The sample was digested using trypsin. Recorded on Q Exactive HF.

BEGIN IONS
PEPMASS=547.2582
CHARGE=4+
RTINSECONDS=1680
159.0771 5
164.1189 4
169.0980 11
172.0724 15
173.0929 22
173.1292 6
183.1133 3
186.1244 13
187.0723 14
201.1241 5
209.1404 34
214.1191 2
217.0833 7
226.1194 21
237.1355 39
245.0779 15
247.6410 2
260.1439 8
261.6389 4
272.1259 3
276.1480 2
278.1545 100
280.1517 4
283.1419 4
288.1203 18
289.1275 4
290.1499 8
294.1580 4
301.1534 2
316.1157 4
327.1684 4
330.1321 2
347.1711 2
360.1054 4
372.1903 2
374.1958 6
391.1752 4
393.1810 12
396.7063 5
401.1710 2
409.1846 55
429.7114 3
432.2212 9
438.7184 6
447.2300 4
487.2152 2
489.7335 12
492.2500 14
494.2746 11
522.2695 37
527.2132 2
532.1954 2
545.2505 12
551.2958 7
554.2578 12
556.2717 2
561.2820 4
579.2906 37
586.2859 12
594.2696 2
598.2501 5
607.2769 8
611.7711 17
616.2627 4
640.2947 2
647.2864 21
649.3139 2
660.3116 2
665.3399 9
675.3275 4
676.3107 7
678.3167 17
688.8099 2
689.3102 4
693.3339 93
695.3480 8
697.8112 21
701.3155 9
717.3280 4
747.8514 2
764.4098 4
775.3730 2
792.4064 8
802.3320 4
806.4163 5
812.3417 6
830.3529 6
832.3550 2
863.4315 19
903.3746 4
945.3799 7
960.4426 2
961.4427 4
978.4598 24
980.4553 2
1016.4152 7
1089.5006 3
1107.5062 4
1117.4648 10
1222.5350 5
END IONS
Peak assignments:
278.1545 y_2
393.1810 y_3
492.2500 y_4
607.2769 y_5
678.3167 y_6
806.4163 y_7
863.4315 y_8
432.2212 y_8++
978.4598 y_9
489.7335 y_9++
1107.5062 y_10
554.2578 y_10++
1222.5350 y_11
611.7711 y_11++
647.2864 y_12++
697.8112 y_13++
237.1355 b_2
294.1580 b_3
409.1846 b_4
522.2695 b_5
261.6389 b_5++
579.2906 b_6
290.1499 b_6++
693.3339 b_7
347.1711 b_7++
792.4064 b_8
396.7063 b_8++
447.2300 b_9++
260.1439 y_2-H2O
660.3116 y_6-H2O
960.4426 y_9-H2O
961.4427 y_9-NH3
1089.5006 y_10-H2O
545.2505 y_10-H2O++
688.8099 y_13-H2O++
276.1480 b_3-H2O
391.1752 b_4-H2O
561.2820 b_6-H2O
675.3275 b_7-H2O
676.3107 b_7-NH3
775.3730 b_8-NH3
438.7184 b_9-NH3++
209.1404 a_2
494.2746 a_5
551.2958 a_6
665.3399 a_7
764.4098 a_8
159.0771 int. AD-CO
172.0724 int. GN
173.0929 int. TA
173.1292 int. VT-CO
183.1133 int. VT-H2O
186.1244 int. GK
187.0723 int. AD
201.1241 int. VT
214.1191 int. NV
217.0833 int. DE-CO
245.0779 int. DE
272.1259 int. VGD
288.1203 int. TAD
301.1534 int. N[Deamidated]GK
316.1157 int. ADE
330.1321 int. DVD
360.1054 int. DEN[Deamidated]
372.1903 int. GNVT
401.1710 int. ADVD
Interpretation: HVGDLGNVTADEN[Deamidated]GKADVDMK
Posterior probability: 99%
Chemical formula: C89H144N26O36S | Calculated monoisotopic mass: 2184.9957 Da | Matched intensity: 84% | Bonds covered: 18 of 20 | Measured neutral mass: 2185.004 Da